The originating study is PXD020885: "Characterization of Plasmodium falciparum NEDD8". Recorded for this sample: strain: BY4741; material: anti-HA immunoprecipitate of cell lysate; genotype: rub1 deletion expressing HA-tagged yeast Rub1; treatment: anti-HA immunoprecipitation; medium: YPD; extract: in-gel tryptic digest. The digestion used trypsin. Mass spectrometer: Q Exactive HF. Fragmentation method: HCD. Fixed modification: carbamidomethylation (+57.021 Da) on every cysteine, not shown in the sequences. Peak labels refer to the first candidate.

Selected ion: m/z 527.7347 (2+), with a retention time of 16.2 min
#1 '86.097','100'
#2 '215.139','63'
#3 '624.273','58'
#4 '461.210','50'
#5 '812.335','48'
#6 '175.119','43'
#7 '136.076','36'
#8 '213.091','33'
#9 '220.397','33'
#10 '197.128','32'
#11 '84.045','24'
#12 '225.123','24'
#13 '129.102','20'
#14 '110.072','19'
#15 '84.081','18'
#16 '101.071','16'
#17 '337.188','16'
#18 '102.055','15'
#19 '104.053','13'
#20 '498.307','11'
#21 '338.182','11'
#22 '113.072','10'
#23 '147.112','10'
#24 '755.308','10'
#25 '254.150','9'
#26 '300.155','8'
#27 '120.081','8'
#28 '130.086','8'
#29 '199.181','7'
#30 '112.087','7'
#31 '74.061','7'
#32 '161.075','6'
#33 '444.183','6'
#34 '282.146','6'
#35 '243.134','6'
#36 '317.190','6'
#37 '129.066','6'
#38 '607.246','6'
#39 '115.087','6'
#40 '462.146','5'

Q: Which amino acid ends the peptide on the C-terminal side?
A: R = arginine.

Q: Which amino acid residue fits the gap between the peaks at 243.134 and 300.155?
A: The distance between the peaks is 57.021, which fits the residue mass of glycine (G), 57.021.

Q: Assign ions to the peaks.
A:
imm E-H2O: 84.045
imm L/I: 86.097
a(1): 102.055
imm M: 104.053
imm R-NH3: 112.087
imm Y: 136.076
y(1): 175.119
a(2): 215.139
b(2)-H2O: 225.123
b(2): 243.134
b(3)-H2O: 282.146
b(3): 300.155
y(4)-NH3: 444.183
y(4): 461.210
y(5)-NH3: 607.246
y(5): 624.273
y(6): 755.308
y(7): 812.335

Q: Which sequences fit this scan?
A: ELGMYGNDR (very strong)

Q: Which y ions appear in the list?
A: y1, y4, y5, y6 and y7.